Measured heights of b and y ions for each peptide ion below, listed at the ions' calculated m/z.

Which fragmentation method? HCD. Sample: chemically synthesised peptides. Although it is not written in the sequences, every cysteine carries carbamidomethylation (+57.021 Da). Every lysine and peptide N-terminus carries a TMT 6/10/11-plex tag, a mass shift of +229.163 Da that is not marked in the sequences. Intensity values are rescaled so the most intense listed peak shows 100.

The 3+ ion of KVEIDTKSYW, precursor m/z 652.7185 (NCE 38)
205.097=18 y1
294.218=37 b1++
343.752=21 b2++
368.160=8 y2
408.273=100 b3++
464.815=14 b4++
522.329=89 b5++
572.853=11 b6++
587.428=13 b1
686.497=4 b2
751.482=4 b7++
794.997=4 b8++
812.450=7 y4
815.539=10 b3
876.529=2 b9++
913.498=23 y5
928.623=3 b4
1028.525=10 y6
1043.650=13 b5
1141.609=7 y7
1144.698=3 b6
1270.652=4 y8
1369.720=3 y9

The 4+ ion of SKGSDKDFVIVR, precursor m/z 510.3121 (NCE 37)
175.119=78 y1
274.187=6 y2
317.202=4 b1
337.734=4 b2++
366.244=3 b3++
387.271=5 y3
430.938=3 b6+++
467.274=43 b5++
469.280=100 b7+++
486.340=4 y4
518.303=55 b8+++
551.326=89 b9+++
553.350=35 y7++
574.682=8 y11+++
589.020=60 b10+++
610.864=5 y8++
622.043=42 b11+++
633.408=38 y5
654.380=9 y9++
682.890=6 y10++
703.416=5 b7++
748.435=17 y6
776.951=9 b8++
826.485=22 b9++
883.027=5 b10++

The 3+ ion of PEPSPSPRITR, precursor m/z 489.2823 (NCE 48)
175.119=61 y1
276.167=6 y2
321.706=10 y5++
327.223=5 b1
389.251=13 y3
413.748=10 y7++
456.266=100 b2
457.264=24 y8++
505.791=24 y9++
539.298=2 b8++
553.318=7 b3
640.350=34 b4
824.435=5 b6
826.489=4 y7
913.521=4 y8
1010.574=4 y9

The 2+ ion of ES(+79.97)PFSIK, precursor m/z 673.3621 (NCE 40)
359.213=56 b1
376.276=100 y1
489.360=33 y2
526.211=12 b2
576.392=41 y3
723.460=9 y4
820.513=70 y5

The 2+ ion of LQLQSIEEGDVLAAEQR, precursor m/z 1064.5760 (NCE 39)
175.119=40 y1
303.178=71 y2
343.254=80 b1
471.313=100 b2
503.257=18 y4
574.294=19 y5
584.397=27 b3
687.378=12 y6
712.456=50 b4
786.447=94 y7
799.488=34 b5
912.572=17 b6
958.495=23 y9
1041.614=12 b7
1087.538=10 y10
1216.580=16 y11
1342.705=29 b10
1416.697=15 y13
1441.774=9 b11
1544.755=11 y14

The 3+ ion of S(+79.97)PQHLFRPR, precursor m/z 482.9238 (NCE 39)
175.119=100 y1
272.172=53 y2
344.716=18 y5++
380.173=12 b4++
413.246=36 y6++
525.801=90 y8++
575.341=30 y4
622.280=35 b3
688.425=27 y5
825.484=16 y6

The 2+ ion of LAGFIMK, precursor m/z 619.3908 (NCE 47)
343.254=100 b1
376.276=87 y1
414.291=50 b2
471.313=84 b3
507.316=55 y2
618.381=77 b4
620.400=21 y3
731.465=17 b5
767.469=3 y4
824.490=9 y5
862.506=3 b6
895.527=15 y6

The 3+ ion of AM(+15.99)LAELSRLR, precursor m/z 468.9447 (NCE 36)
175.119=80 y1
222.656=7 y3++
266.172=4 y4++
288.203=23 y2
301.207=20 b1
322.714=100 y5++
387.235=7 y6++
422.754=17 y7++
444.304=5 y3
479.296=19 y8++
531.336=13 y4
559.315=11 b8++
561.327=28 b3
615.858=4 b9++
632.364=10 b4
644.420=9 y5
761.406=13 b5
773.463=6 y6
844.500=4 y7